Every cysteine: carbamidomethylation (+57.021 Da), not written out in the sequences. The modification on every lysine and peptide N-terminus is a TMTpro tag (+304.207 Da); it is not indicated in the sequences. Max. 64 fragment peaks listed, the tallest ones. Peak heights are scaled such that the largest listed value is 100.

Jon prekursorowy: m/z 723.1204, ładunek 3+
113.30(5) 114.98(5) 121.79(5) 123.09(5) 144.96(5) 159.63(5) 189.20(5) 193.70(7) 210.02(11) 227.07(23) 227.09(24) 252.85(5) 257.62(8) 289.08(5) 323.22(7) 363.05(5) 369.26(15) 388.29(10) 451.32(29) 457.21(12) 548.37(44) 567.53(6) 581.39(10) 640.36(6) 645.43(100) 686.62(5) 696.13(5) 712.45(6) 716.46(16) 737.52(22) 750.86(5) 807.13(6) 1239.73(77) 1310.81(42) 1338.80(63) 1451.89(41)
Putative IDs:
- KPFSGNVIAPPK (confidence 0.99)
PTMs: only the fixed ones | Precursor mass error: +2.2 ppm | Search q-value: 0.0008 | Protein match: Cytoplasmic polyadenylation element binding protein 2 (Cpeb2, A0ABK0LST5) | Protein positions: 593-604 | Order not fixed by the main ion series: P2-N6
Annotation: 451.32: y1, 548.37: y2, 645.43: y3, 323.22: y3++, 716.46: y4, 737.52: b1, 369.26: b1++, 1239.73: b6, 1338.80: b7, 1451.89: b8, 1310.81: a7

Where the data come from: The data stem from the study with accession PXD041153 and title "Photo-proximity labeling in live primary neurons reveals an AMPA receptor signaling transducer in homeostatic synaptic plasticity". The sample analysed here came from Rattus norvegicus. Proteolytic enzyme: trypsin. Data acquired on Orbitrap Exploris 480. Fragment m/z values are singly charged equivalents where a charge could be assigned, and as recorded otherwise.